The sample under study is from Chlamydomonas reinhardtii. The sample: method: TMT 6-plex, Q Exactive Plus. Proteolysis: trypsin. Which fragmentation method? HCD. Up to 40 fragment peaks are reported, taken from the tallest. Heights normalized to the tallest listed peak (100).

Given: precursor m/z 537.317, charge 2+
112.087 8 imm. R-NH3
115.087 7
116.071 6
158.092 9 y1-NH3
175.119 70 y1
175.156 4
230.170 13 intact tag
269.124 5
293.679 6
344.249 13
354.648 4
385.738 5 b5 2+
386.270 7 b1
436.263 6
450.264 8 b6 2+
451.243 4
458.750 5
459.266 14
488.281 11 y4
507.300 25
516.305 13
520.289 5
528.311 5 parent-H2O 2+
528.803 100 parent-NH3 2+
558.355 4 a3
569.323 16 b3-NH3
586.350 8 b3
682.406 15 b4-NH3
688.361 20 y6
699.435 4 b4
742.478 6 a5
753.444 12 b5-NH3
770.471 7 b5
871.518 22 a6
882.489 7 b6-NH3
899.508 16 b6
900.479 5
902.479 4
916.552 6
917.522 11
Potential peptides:
  [TMT6plex]-RAELAER [fairly high]
Monoisotopic mass: 1072.6192 Da
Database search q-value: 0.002
Measured neutral mass: 1072.619 Da
Residues whose order the peaks leave open: A2-E3